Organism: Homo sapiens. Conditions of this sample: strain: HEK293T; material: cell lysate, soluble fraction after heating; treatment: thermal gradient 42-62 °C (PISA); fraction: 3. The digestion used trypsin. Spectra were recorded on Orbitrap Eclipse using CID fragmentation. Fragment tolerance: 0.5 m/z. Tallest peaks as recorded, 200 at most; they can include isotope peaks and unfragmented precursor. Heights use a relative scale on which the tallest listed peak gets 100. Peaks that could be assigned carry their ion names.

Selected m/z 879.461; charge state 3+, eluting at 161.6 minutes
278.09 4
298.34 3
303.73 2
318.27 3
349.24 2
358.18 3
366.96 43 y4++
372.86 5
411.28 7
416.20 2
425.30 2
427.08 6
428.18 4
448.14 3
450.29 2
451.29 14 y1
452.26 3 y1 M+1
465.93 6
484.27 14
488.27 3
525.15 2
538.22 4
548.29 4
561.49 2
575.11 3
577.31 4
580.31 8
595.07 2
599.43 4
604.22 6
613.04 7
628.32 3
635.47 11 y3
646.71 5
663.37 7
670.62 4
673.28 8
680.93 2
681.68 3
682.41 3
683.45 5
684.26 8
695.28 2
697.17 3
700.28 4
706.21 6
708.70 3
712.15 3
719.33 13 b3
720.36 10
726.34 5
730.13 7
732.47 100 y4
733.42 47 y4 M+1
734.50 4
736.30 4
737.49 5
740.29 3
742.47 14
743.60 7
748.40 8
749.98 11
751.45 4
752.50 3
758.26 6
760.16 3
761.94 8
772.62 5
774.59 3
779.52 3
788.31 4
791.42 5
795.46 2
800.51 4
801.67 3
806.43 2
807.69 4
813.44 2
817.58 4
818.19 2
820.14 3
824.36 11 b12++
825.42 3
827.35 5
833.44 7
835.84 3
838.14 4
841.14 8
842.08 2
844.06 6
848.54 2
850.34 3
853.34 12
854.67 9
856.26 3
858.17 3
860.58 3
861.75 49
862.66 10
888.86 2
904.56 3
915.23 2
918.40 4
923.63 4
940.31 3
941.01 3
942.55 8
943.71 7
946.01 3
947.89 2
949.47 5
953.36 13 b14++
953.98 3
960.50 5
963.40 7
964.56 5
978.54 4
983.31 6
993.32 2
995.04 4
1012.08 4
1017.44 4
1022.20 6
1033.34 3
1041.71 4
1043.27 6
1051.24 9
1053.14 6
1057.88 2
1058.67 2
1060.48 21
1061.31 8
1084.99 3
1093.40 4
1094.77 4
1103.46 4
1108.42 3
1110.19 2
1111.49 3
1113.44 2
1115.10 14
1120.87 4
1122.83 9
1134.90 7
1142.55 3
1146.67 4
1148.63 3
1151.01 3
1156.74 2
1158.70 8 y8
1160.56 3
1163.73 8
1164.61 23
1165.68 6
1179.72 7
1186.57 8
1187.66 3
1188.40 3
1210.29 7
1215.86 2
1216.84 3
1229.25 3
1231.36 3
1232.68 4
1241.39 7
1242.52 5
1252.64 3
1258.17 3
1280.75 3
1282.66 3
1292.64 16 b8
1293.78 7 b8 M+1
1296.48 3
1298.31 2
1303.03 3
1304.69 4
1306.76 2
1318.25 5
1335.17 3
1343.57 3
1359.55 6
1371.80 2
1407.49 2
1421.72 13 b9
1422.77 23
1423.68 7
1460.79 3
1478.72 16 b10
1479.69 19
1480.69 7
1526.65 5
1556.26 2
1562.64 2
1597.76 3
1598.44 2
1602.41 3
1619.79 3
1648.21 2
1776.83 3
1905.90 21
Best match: (+304.21)-LWDPFSLEEGPAEEPPSK(+304.21), 99%
Calculated monoisotopic mass: 2635.3667 Da
Protein: Methylcytosine dioxygenase TET3 (TET3, O43151)
Location: 1602-1619
Measured neutral mass: 2635.361 Da